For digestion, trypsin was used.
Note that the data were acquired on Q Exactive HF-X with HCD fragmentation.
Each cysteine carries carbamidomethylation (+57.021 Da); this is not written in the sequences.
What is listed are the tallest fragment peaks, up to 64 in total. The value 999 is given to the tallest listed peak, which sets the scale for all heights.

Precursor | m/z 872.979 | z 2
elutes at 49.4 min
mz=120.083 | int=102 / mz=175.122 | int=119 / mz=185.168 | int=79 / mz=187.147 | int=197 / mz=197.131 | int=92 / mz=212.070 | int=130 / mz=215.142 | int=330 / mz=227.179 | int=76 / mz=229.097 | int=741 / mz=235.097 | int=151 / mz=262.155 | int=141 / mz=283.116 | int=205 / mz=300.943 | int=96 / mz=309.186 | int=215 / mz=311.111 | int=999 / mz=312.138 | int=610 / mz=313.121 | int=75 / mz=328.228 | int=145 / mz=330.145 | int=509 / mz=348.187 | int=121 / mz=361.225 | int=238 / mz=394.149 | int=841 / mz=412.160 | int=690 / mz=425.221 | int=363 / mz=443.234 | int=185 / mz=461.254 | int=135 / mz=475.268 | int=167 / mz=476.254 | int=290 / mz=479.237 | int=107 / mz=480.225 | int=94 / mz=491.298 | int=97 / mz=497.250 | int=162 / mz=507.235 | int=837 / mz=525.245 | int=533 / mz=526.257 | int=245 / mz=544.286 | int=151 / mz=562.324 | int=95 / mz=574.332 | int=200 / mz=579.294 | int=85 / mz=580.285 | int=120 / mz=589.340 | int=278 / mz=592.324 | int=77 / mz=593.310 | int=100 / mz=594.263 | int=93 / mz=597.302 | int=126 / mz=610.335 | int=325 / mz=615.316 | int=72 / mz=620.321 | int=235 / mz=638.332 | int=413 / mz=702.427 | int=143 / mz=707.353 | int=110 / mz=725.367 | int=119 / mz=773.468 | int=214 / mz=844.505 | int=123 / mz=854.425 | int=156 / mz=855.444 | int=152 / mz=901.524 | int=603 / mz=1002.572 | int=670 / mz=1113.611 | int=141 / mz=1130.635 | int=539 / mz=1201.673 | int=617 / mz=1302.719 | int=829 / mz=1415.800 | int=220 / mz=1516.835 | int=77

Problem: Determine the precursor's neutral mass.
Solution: Neutral mass = 2 × (m/z − 1.00728) = 1743.943 Da.

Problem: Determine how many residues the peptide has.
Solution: A total of 17 residues.

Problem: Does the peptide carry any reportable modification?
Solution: No modifications to list.

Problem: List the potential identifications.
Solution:
#1 NNTLTAQTGAAIIDVSR (very strong)

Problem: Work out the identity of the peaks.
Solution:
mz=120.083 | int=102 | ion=unknown / mz=175.122 | int=119 | ion=y1 / mz=185.168 | int=79 | ion=unknown / mz=187.147 | int=197 | ion=TL-CO internal / mz=197.131 | int=92 | ion=TL-H2O internal / mz=212.070 | int=130 | ion=b2-NH3 / mz=215.142 | int=330 | ion=TL internal / mz=227.179 | int=76 | ion=II internal / mz=229.097 | int=741 | ion=b2 / mz=235.097 | int=151 | ion=unknown / mz=262.155 | int=141 | ion=y2 / mz=283.116 | int=205 | ion=unknown / mz=300.943 | int=96 | ion=unknown / mz=309.186 | int=215 | ion=unknown / mz=311.111 | int=999 | ion=unknown / mz=312.138 | int=610 | ion=b3-H2O / mz=313.121 | int=75 | ion=b3-NH3 / mz=328.228 | int=145 | ion=unknown / mz=330.145 | int=509 | ion=b3 / mz=348.187 | int=121 | ion=unknown / mz=361.225 | int=238 | ion=y3 / mz=394.149 | int=841 | ion=unknown / mz=412.160 | int=690 | ion=unknown / mz=425.221 | int=363 | ion=b4-H2O / mz=443.234 | int=185 | ion=b4 / mz=461.254 | int=135 | ion=unknown / mz=475.268 | int=167 | ion=unknown / mz=476.254 | int=290 | ion=y4 / mz=479.237 | int=107 | ion=unknown / mz=480.225 | int=94 | ion=unknown / mz=491.298 | int=97 | ion=unknown / mz=497.250 | int=162 | ion=unknown / mz=507.235 | int=837 | ion=unknown / mz=525.245 | int=533 | ion=unknown / mz=526.257 | int=245 | ion=unknown / mz=544.286 | int=151 | ion=b5 / mz=562.324 | int=95 | ion=unknown / mz=574.332 | int=200 | ion=unknown / mz=579.294 | int=85 | ion=unknown / mz=580.285 | int=120 | ion=unknown / mz=589.340 | int=278 | ion=y5 / mz=592.324 | int=77 | ion=unknown / mz=593.310 | int=100 | ion=unknown / mz=594.263 | int=93 | ion=unknown / mz=597.302 | int=126 | ion=unknown / mz=610.335 | int=325 | ion=unknown / mz=615.316 | int=72 | ion=b6 / mz=620.321 | int=235 | ion=unknown / mz=638.332 | int=413 | ion=unknown / mz=702.427 | int=143 | ion=y6 / mz=707.353 | int=110 | ion=unknown / mz=725.367 | int=119 | ion=b7-H2O / mz=773.468 | int=214 | ion=y7 / mz=844.505 | int=123 | ion=y8 / mz=854.425 | int=156 | ion=unknown / mz=855.444 | int=152 | ion=unknown / mz=901.524 | int=603 | ion=y9 / mz=1002.572 | int=670 | ion=y10 / mz=1113.611 | int=141 | ion=y11-NH3 / mz=1130.635 | int=539 | ion=y11 / mz=1201.673 | int=617 | ion=y12 / mz=1302.719 | int=829 | ion=y13 / mz=1415.800 | int=220 | ion=y14 / mz=1516.835 | int=77 | ion=unknown

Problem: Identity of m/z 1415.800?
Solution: For m/z 1415.800, the assignment is y14: the last 14 residues (LTAQTGAAIIDVSR), charge 1+.

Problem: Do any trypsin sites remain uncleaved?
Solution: No site was missed.